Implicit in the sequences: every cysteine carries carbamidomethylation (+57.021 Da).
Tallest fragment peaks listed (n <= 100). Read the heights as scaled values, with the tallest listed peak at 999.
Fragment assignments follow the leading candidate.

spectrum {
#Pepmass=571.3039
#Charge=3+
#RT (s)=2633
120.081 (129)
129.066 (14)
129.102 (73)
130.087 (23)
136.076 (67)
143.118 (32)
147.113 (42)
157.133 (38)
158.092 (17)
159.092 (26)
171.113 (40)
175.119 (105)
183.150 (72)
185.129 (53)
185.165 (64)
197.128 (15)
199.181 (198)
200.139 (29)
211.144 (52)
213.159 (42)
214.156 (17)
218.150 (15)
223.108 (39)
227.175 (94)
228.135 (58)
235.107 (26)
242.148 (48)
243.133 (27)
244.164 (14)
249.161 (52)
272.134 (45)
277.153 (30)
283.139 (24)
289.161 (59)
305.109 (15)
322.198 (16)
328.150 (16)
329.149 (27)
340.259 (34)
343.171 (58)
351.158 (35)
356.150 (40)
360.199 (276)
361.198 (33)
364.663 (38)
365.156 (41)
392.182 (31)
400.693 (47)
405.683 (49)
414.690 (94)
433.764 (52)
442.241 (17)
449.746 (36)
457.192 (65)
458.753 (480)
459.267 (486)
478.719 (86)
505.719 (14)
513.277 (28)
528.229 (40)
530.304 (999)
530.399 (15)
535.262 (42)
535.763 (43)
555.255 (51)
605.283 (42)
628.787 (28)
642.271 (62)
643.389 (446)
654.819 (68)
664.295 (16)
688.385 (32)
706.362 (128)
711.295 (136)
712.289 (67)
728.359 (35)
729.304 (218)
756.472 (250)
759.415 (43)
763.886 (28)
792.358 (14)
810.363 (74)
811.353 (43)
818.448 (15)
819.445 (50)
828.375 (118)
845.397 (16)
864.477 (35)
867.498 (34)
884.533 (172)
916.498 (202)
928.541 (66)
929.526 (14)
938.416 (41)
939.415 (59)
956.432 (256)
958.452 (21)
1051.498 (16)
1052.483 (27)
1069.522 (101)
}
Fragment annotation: y5+ (530.304), y4+ (459.267), y6+ (643.389), y3+ (360.199), b9+ (956.432), y7+ (756.472), b7+ (729.304), internal LL-CO (199.181), y8+ (884.533), b7-H2O+ (711.295), b8+ (828.375), y1+ (175.119), b10+ (1069.522), internal LL (227.175), b8-H2O+ (810.363), internal PTEE (457.192), b6+ (642.271), y2+ (289.161), internal VQ (228.135), y3-NH3+ (343.171), internal LA (185.129), a3+ (242.148), y2-NH3+ (272.134), b8-NH3+ (811.353), b9-H2O+ (938.416), internal AV (171.113), b5+ (528.229), internal LA-CO (157.133), y8-NH3+ (867.498), internal AV-CO (143.118), internal VQ-CO (200.139), y14-NH3++ (763.886), y5-NH3+ (513.277), b10-NH3+ (1052.483), y4-NH3+ (442.241), y1-NH3+ (158.092), internal PTE (328.150), y6++ (322.198), b10-H2O+ (1051.498)
Candidates:
#1 APTEENSVQLLAVANR	0.99
Share of listed intensity explained: 61% | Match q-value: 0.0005 | Protein match: Serpin domain-containing protein (PSYICH_LOCUS8965, A0A9P0GFL0) | Species: Psylliodes chrysocephalus | Measured neutral mass: 1710.890 Da | Residues whose order the peaks leave open: A1-E5

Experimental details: The sample was taken from Psylliodes chrysocephalus. Recorded for this sample: material: whole body, adult females (pool of 4). Proteins were subjected to digestion with trypsin. Mass spectrometer Q Exactive, fragmentation HCD.